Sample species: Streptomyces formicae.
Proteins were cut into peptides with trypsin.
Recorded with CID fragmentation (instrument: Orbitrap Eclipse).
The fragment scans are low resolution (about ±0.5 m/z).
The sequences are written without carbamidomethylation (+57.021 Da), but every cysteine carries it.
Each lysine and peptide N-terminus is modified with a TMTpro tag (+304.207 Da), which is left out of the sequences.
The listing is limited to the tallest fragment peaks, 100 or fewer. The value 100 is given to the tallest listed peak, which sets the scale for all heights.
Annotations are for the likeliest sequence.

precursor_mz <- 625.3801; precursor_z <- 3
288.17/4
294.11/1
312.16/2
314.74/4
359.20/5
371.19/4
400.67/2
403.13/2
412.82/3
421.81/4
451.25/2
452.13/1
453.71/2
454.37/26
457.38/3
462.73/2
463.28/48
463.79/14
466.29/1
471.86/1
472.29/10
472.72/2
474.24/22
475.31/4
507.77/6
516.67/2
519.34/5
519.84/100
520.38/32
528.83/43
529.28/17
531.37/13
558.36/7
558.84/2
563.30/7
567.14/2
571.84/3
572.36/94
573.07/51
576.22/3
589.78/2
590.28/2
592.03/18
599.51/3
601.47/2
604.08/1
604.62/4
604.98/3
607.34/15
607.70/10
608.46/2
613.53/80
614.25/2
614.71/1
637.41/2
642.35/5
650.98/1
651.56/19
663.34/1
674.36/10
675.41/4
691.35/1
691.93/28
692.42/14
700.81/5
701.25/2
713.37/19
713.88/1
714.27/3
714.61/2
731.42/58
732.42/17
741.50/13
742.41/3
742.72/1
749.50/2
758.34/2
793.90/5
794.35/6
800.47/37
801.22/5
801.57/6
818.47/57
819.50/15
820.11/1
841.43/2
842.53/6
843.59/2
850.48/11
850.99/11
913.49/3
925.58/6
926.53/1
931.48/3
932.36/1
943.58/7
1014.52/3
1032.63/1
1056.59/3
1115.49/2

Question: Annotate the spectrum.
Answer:
| m/z | ion |
|---|---|
| 288.17 | y2 |
| 359.20 | y3 |
| 472.29 | b6++ |
| 474.24 | y4 |
| 475.31 | y4 M+1 |
| 519.84 | b7-H2O++ |
| 528.83 | b7++ |
| 531.37 | b2 |
| 572.36 | b8++ |
| 592.03 | b9-H2O++ |
| 651.56 | b10++ |
| 674.36 | y6 |
| 675.41 | y6 M+1 |
| 691.93 | b11-H2O++ |
| 713.37 | y7-H2O |
| 731.42 | y7 |
| 732.42 | y7 M+1 |
| 741.50 | b4 |
| 742.41 | b4 M+1 |
| 818.47 | y8 |
| 819.50 | y8 M+1 |
| 842.53 | b5 |
| 843.59 | b5 M+1 |
| 850.99 | b14++ |
| 913.49 | y9-H2O |
| 925.58 | b6-H2O |
| 926.53 | b6-H2O M+1 |
| 931.48 | y9 |
| 932.36 | y9 M+1 |
| 943.58 | b6 |
| 1014.52 | y10-H2O |
| 1056.59 | b7 |

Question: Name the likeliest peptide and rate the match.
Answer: LIPITTLSGTVDALR
Chance of being right: 99%

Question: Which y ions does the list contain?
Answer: y2, y3, y4, y6, y7, y8 and y9.

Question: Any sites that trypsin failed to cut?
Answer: None present.